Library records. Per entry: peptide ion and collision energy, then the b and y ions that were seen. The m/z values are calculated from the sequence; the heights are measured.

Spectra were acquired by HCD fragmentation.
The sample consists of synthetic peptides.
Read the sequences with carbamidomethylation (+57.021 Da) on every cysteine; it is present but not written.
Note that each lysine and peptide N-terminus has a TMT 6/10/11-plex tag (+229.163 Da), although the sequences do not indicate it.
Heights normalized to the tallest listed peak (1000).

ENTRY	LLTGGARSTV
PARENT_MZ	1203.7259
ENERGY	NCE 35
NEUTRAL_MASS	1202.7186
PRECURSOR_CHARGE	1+
m/z;RelativeIntensity;Ion
343.254;1000;b1
456.338;850;b2
462.267;100;y4
533.304;40;y5
557.386;550;b3
590.326;60;y6
614.407;250;b4
647.347;140;y7
671.429;370;b5
742.466;290;b6
748.395;90;y8
861.479;80;y9
898.567;280;b7
985.599;60;b8
1086.647;120;b9

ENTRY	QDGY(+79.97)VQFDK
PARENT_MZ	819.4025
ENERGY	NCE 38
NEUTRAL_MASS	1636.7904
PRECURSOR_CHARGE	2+
m/z;RelativeIntensity;Ion
358.229;350;b1
376.276;1000;y1
473.256;750;b2
491.303;210;y2
530.277;170;b3
638.371;230;y3
766.430;210;y4
773.307;290;b4
865.498;90;y5
872.375;120;b5
1000.434;160;b6
1108.528;40;y6
1147.502;40;b7
1165.549;150;y7
1262.529;150;b8
1280.576;80;y8

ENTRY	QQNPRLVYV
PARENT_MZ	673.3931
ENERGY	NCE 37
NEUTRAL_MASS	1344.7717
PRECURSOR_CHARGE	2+
m/z;RelativeIntensity;Ion
118.086;20;y1
281.150;440;y2
358.229;420;b1
427.246;690;b5^2
483.788;170;b6^2
486.287;360;b2
533.322;310;b7^2
600.330;1000;b3
614.854;240;b8^2
649.403;30;y5
697.383;40;b4
746.456;310;y6
853.484;20;b5
860.499;100;y7
988.557;190;y8

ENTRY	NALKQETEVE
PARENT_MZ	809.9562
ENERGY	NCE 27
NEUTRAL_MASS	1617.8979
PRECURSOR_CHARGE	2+
m/z;RelativeIntensity;Ion
247.129;20;y2
344.213;50;b1
415.250;50;b2
507.329;50;b5^2
528.334;50;b3
571.850;250;b6^2
622.374;160;b7^2
686.895;890;b8^2
734.320;20;y6
736.430;1000;b9^2
885.592;40;b4
1013.651;20;b5
1091.578;80;y7
1142.693;30;b6
1204.662;50;y8
1243.741;10;b7
1275.699;60;y9

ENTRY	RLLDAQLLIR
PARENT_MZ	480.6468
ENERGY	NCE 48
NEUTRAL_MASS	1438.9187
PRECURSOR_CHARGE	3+
m/z;RelativeIntensity;Ion
175.119;920;y1
193.639;460;b1^2
250.181;80;b2^2
288.203;200;y2
306.723;80;b3^2
364.237;1000;b4^2
386.271;110;b1
399.755;190;b5^2
401.287;250;y3
463.785;640;b6^2
499.355;30;b2
514.371;240;y4
520.327;50;b7^2
612.439;40;b3
642.430;70;y5
713.467;210;y6
727.466;210;b4
798.503;100;b5
828.494;70;y7
926.562;150;b6
941.578;20;y8
1054.662;30;y9

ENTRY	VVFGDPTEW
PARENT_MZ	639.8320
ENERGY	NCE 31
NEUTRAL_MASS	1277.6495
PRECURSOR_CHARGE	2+
m/z;RelativeIntensity;Ion
205.097;170;y1
329.239;60;b1
334.140;30;y2
428.307;120;b2
575.375;90;b3
632.397;110;b4
747.424;1000;b5
844.477;40;b6
945.524;140;b7
1074.567;240;b8

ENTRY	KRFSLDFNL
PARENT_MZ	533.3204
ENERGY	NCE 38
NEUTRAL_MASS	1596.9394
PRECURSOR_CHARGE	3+
m/z;RelativeIntensity;Ion
132.102;150;y1
246.145;50;y2
372.268;30;b2^2
489.318;30;b4^2
545.860;40;b5^2
603.374;1000;b6^2
676.908;140;b7^2
733.930;150;b8^2

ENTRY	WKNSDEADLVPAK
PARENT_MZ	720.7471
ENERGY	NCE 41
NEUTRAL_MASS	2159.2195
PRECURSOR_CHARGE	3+
m/z;RelativeIntensity;Ion
272.686;80;y3^2
376.276;470;y1
416.250;80;b1
444.279;30;b3^2
447.313;290;y2
487.795;20;b4^2
544.366;930;y3
545.308;390;b5^2
609.830;200;b6^2
643.434;90;y4
645.348;90;b7^2
702.862;1000;b8^2
756.518;30;y5
759.404;50;b9^2
773.507;20;b2
887.550;20;b3
1089.609;50;b5
1218.652;20;b6
1387.727;10;y11
1404.716;120;b8
1517.800;10;b9